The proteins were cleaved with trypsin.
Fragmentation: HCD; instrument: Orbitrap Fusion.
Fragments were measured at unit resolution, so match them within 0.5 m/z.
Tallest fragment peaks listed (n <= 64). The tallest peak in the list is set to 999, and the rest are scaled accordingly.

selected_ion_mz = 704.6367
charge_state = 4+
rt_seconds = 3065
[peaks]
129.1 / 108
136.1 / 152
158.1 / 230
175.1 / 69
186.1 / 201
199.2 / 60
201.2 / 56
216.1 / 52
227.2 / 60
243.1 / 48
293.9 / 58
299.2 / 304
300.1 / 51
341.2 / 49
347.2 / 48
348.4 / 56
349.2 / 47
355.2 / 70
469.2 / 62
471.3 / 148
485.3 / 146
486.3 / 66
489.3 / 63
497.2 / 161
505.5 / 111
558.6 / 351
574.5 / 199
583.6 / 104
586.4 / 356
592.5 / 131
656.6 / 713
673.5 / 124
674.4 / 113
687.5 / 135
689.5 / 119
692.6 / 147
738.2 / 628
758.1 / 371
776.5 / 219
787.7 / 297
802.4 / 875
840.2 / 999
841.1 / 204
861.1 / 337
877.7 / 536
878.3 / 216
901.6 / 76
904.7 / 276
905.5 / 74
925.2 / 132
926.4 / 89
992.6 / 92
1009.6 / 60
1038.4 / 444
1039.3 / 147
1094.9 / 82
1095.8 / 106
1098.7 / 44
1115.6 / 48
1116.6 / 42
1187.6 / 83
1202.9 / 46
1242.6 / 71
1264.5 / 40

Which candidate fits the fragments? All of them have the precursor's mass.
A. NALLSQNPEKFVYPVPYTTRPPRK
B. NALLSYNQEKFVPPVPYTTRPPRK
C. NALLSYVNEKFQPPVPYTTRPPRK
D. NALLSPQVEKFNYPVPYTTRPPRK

Which one? A, NALLSQNPEKFVYPVPYTTRPPRK.

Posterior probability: 99%
Peak labels: 129.1 y1-H2O, 136.1 imm(Y), 158.1 a2, 186.1 b2, 299.2 b3, 471.3 a5, 497.2 y4, 558.6 y9²⁺, 574.5 y14³⁺, 656.6 y11²⁺, 692.6 y17³⁺, 738.2 y12²⁺, 787.7 y13²⁺, 802.4 y20³⁺, 840.2 y21³⁺, 861.1 y14²⁺, 877.7 y22³⁺, 925.2 y15²⁺, 1038.4 y17²⁺, 1094.9 y18²⁺, 1098.7 y9-NH3, 1115.6 y9, 1116.6 y9 13C, 1202.9 y20²⁺, 1242.6 b11